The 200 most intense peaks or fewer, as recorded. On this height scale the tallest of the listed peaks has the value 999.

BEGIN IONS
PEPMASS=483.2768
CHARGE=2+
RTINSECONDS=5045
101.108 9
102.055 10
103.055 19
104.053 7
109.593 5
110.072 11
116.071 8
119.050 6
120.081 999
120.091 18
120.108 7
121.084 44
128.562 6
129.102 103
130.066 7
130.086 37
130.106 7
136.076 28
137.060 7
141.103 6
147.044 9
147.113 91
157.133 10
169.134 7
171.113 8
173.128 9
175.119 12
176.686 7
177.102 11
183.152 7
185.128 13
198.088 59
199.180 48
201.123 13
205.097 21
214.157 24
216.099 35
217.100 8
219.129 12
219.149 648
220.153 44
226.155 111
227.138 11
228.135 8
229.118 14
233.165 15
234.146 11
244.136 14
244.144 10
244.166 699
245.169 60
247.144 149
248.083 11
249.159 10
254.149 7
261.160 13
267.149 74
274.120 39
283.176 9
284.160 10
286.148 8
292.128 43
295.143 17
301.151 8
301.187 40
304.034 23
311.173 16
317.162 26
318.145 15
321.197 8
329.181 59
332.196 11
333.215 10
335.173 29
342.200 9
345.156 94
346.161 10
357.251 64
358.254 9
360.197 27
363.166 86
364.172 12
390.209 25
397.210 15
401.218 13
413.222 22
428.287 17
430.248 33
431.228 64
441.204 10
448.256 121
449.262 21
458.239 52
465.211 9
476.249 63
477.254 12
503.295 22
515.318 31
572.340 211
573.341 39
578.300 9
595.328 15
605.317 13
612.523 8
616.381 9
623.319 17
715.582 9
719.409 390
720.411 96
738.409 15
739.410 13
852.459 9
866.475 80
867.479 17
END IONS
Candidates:
* VFFGSALPK [near certain]
Mods: none | Chemical formula: C48H72N10O11 | Monoisotopic mass: 964.5382 Da | Explained intensity: 77% | Backbone bonds with an ion: 8 of 8
Labelled peaks: 147.113 y1+; 244.166 y2+; 357.251 y3+; 428.287 y4+; 515.318 y5+; 572.340 y6+; 719.409 y7+; 866.475 y8+; 247.144 b2+; 129.102 y1-H2O+; 130.086 y1-NH3+; 226.155 y2-H2O+; 227.138 y2-NH3+; 249.159 y5-H2O++; 219.149 a2+; 157.133 AL-CO internal; 177.102 FG-CO internal; 185.128 AL internal; 198.088 GSA-H2O internal; 205.097 FG internal; 216.099 GSA internal; 267.149 FF-CO internal; 274.120 FGS-H2O internal; 292.128 FGS internal; 295.143 FF internal; 329.181 GSAL internal; 363.166 FGSA internal; 101.108 imm(K); 120.081 imm(F); 121.084 imm(F) isotope; 130.106 y1-H2O+ isotope; 220.153 a2+ isotope; 245.169 y2+ isotope; 358.254 y3+ isotope; 364.172 FGSA internal isotope; 573.341 y6+ isotope; 720.411 y7+ isotope; 867.479 y8+ isotope

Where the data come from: Sample from Helicobacter cinaedi CCUG 18818 = ATCC BAA-847. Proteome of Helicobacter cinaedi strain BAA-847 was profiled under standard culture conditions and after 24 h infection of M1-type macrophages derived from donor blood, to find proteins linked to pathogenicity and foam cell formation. Sample conditions: strain: ATCC BAA-847. The proteins had been digested by trypsin. Measured on Q Exactive HF.